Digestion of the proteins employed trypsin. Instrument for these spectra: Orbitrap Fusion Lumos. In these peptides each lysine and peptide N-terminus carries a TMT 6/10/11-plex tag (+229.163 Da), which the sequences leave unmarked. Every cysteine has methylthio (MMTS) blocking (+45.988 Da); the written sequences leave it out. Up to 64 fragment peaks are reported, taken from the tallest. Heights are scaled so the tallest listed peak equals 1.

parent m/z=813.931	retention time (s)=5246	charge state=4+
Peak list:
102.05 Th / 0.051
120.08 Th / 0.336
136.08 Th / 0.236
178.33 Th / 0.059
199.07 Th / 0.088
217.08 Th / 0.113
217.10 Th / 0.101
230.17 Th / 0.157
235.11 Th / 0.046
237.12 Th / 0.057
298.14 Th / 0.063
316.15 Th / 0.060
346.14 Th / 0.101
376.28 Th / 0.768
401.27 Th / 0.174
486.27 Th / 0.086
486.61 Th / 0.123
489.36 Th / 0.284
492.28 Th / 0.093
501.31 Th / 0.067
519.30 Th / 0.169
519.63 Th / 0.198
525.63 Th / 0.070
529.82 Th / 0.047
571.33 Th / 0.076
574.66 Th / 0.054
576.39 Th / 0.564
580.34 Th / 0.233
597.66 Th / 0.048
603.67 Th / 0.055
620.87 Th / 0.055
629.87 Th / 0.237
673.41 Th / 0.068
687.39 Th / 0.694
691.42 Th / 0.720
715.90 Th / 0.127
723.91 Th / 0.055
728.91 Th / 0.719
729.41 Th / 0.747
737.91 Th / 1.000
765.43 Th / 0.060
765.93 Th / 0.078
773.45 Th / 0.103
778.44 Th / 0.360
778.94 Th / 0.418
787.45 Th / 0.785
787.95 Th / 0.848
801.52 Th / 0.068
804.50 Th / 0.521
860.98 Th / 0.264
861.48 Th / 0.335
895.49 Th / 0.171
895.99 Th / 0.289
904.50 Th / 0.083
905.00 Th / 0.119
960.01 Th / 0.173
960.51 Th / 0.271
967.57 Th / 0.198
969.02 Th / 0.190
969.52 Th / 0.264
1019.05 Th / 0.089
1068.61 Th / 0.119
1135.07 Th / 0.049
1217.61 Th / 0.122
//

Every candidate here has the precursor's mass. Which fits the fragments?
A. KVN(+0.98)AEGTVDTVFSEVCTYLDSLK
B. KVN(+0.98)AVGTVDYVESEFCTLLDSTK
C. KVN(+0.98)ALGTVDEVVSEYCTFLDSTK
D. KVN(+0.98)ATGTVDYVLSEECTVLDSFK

A
Matched ions (b and y): 20 for A, 3 for B, 3 for C and 4 for D.

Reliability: near certain
Peak labels: y1 (376.28), y2 (489.36), y3 (576.39), y4 (691.42), y5 (804.50), y6 (967.57), y7 (1068.61), y8 (1217.61), b3 (801.52), b3^2 (401.27), b5^2 (501.31), b6^2 (529.82), b7^2 (580.34), b8^2 (629.87), b9^2 (687.39), b10^2 (737.91), b11^2 (787.45), b12^2 (860.98), b13^2 (904.50), b14^2 (969.02), y4-H2O (673.41), b7-H2O^2 (571.33), b8-H2O^2 (620.87), b10-H2O^2 (728.91), b11-H2O^2 (778.44), b13-H2O^2 (895.49), b14-H2O^2 (960.01), b14-NH3^2 (960.51), b17-NH3^2 (1135.07), int. DT-H2O (199.07), int. DT (217.08), int. FS-H2O (217.10), int. FS (235.11), int. TVD-H2O (298.14), int. TVD (316.15), E immonium (102.05), F immonium (120.08), Y immonium (136.08), whole tag (230.17), b10-H2O^2 13C (729.41), b11-H2O^2 13C (778.94), b11^2 13C (787.95), b12^2 13C (861.48), b13-H2O^2 13C (895.99), b13^2 13C (905.00), b14^2 13C (969.52)